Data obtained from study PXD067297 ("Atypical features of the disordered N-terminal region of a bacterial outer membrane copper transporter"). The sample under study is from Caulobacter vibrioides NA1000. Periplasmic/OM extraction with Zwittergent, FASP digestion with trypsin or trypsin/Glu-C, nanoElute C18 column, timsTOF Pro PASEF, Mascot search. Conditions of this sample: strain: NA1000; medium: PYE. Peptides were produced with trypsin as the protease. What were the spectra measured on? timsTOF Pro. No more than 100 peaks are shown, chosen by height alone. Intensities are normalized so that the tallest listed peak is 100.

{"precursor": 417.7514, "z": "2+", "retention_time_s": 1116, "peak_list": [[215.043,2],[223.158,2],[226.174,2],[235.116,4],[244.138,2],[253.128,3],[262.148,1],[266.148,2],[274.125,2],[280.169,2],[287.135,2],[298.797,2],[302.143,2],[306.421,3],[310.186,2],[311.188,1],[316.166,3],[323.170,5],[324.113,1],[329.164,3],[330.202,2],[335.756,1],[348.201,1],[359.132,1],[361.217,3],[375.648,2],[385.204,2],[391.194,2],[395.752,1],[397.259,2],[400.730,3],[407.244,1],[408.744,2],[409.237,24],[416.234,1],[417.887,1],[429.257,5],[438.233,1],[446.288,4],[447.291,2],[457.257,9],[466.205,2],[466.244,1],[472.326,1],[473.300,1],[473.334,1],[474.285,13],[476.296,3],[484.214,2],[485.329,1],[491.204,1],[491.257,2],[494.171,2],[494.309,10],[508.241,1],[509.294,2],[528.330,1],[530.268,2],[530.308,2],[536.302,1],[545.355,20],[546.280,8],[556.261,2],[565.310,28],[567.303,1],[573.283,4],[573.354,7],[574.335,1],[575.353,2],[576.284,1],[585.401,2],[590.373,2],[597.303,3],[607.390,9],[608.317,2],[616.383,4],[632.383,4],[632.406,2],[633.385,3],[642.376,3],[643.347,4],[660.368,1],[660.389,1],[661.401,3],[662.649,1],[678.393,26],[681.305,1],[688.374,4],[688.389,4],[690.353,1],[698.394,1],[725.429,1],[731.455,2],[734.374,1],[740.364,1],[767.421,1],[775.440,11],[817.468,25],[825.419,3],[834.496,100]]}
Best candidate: RLGFVSR (prob. 98%)
Molecular formula: C37H63N13O9
Precursor error: +1.3 ppm
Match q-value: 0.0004
Protein: DNA ligase (ligA, B8H5Y7)
Explained peaks:
  244.138 y2-H2O
  262.148 y2
  310.186 b3-NH3
  361.217 y3
  408.744 precursor-H2O(2+)
  409.237 precursor-NH3(2+)
  446.288 a4
  447.291 a4 iso1
  457.257 b4-NH3
  474.285 b4
  491.257 y4-NH3
  545.355 a5
  565.310 y5
  573.354 b5
  642.376 b6-H2O
  643.347 b6-NH3
  660.389 b6
  678.393 y6
  834.496 precursor